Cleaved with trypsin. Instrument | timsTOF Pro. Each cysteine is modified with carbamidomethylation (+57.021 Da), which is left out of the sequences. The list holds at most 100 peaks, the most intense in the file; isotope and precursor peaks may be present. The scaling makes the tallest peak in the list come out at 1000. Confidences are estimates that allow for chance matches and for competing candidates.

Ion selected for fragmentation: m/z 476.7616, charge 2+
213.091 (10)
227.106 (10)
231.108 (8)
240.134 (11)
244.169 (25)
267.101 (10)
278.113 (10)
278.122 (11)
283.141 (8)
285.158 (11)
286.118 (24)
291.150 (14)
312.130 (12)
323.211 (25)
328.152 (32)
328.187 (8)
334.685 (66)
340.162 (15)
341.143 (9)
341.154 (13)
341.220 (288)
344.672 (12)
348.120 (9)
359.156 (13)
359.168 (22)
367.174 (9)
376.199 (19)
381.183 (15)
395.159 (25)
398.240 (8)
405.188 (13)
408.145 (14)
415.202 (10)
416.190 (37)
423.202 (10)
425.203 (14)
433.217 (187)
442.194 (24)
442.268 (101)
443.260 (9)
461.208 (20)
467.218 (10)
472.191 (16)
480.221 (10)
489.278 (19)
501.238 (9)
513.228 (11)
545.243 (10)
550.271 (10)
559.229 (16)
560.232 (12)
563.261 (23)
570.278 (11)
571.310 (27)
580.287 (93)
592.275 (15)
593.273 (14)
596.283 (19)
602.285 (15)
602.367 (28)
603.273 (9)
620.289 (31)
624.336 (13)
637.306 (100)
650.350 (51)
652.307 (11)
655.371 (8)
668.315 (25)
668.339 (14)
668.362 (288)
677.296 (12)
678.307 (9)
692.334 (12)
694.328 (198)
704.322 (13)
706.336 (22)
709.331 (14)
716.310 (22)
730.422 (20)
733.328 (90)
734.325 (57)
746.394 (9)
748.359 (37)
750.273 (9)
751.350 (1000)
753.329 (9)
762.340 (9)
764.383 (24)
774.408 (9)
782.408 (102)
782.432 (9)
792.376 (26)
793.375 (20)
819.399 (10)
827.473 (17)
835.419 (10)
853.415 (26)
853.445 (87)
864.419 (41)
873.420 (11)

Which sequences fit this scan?
- VANPETPPK [near certain, 99%]

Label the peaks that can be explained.
244.169 (y2+), 283.141 (int. ANP), 285.158 (b3+), 323.211 (y3-H2O+), 328.152 (int. PET), 334.685 (y6++), 341.220 (y3+), 425.203 (int. PETP), 442.194 (int. NPET), 442.268 (y4+), 571.310 (y5+), 650.350 (y6-H2O+), 668.362 (y6+), 692.334 (b7-NH3+), 782.408 (y7+), 853.445 (y8+)

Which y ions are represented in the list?
y2, y3, y4, y5, y6, y7 and y8.